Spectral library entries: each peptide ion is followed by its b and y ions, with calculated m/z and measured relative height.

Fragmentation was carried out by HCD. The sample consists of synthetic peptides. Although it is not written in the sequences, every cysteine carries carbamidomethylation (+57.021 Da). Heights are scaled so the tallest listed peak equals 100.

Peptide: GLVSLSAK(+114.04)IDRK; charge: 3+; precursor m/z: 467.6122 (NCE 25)
147.113 1 y1
171.113 14 b2
270.181 4 b3
303.214 4 y2
418.241 1 y3
422.754 2 y6^2+
466.270 13 y7^2+
522.812 16 y8^2+
531.325 2 y4
557.329 3 b6
566.328 88 y9^2+
615.862 100 y10^2+
773.463 1 y5
844.500 2 y6
931.532 4 y7

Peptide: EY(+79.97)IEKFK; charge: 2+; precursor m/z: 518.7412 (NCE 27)
147.113 63 y1
294.181 97 y2
373.080 58 b2
422.276 100 y3
454.220 48 y6^2+
486.164 16 b3
551.319 81 y4
615.206 17 b4
664.403 92 y5
743.301 8 b5
890.370 30 b6
907.432 18 y6

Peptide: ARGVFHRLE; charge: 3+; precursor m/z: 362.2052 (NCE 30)
148.060 11 y1
228.146 10 b2
261.145 6 y2
277.656 51 y4^2+
285.167 28 b3
334.685 6 b6^2+
351.190 12 y5^2+
384.235 100 b4
412.736 24 b7^2+
417.246 56 y3
429.235 3 y7^2+
507.286 3 y8^2+
531.304 38 b5
554.305 100 y4
668.363 4 b6
701.373 19 y5
857.463 2 y7

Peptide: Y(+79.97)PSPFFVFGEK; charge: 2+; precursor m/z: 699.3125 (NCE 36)
147.113 21 y1
276.155 7 y2
333.177 35 y3
341.090 83 b2
428.122 65 b3
480.245 76 y4
485.755 41 y8^2+
525.174 4 b4
529.271 4 y9^2+
577.798 2 y10^2+
579.314 44 y5
672.243 1 b5
726.382 68 y6
819.311 1 b6
873.451 46 y7
918.380 1 b7
970.503 100 y8
1057.535 47 y9
1154.588 5 y10

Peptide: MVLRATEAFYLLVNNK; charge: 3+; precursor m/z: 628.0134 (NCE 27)
147.113 29 y1
261.156 20 y2
350.721 9 y6^2+
375.199 29 y3
401.218 9 b7^2+
432.253 13 y7^2+
436.737 13 b8^2+
474.267 78 y4
510.271 22 b9^2+
587.351 100 y5
591.802 22 b10^2+
648.344 11 b11^2+
700.435 73 y6
801.429 16 b7
811.442 7 b14^2+
826.462 20 y14^2+
863.499 44 y7
872.466 71 b8
1010.567 9 y8
1019.534 87 b9
1182.598 42 b10
1295.682 16 b11

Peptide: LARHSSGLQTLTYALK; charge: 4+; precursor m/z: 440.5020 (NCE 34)
147.113 42 y1
185.128 13 b2
239.648 5 b4^2+
260.197 38 y2
283.164 5 b5^2+
298.176 5 y5^2+
326.680 6 b6^2+
331.234 45 y3
341.230 8 b3
355.191 57 b7^2+
411.733 63 b8^2+
422.570 2 b12^3+
475.762 77 b9^2+
478.288 16 b4
494.297 41 y4
526.286 16 b10^2+
538.298 2 b15^3+
565.320 7 b5
582.828 2 b11^2+
595.345 100 y5
633.352 2 b12^2+
652.353 8 b6
708.429 13 y6
709.374 53 b7
809.477 8 y7
822.458 46 b8
823.455 21 y15^2+
950.517 8 b9